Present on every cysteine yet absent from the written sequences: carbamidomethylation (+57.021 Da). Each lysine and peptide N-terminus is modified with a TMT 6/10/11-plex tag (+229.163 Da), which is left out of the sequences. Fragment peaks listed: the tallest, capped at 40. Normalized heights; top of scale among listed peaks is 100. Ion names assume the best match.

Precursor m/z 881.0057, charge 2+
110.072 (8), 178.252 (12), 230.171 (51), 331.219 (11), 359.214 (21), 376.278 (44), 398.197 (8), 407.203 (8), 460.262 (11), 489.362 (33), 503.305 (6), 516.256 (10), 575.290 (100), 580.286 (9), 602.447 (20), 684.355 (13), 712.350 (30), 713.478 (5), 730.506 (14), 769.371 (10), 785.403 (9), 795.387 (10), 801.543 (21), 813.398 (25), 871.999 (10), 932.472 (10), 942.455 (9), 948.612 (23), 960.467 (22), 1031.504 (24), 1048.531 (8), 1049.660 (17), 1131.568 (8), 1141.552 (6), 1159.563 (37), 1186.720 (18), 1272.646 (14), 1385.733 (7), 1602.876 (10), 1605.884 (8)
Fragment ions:
- b3, 575.290
- whole tag, 230.171
- y1, 376.278
- b8, 1159.563
- y2, 489.362
- b4, 712.350
- b5, 813.398
- b7, 1031.504
- y6, 948.612
- b6, 960.467
- b1, 359.214
- y5, 801.543
- y3, 602.447
- y8, 1186.720
- y7, 1049.660
- b9, 1272.646
- y4, 730.506
- a4, 684.355
- a1, 331.219
- b2, 460.262
- b5-H2O, 795.387
- b7++, 516.256
- a6, 932.472
- precursor-H2O++, 871.999
- a5, 785.403
- b6-H2O, 942.455
- b8++, 580.286
- immonium H, 110.072
- a8, 1131.568
- b5-H2O++, 398.197
- b5++, 407.203
- b10, 1385.733
- b8-H2O, 1141.552
- y4-NH3, 713.478
Top hit: ETDHTFAQIIK
ID confidence: high, 99%
Modifications: only the fixed ones; Elemental formula: C74[13C]8H131N17[15N]2O23; Mass error: +5.3 ppm; Intensity explained: 92%; Protein's organism: Desulfitobacterium hafniense; Observed mass: 1759.997 Da; Order not fixed by the main ion series: none

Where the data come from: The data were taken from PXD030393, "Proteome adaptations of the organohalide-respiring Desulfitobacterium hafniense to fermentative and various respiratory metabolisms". organism=Desulfitobacterium hafniense DCB-2. Sample conditions: strain: DCB-2; material: cells; extract: OFF-Gel peptide fraction; fraction: 05. Digestion: trypsin. Setup: Orbitrap Fusion Lumos, HCD.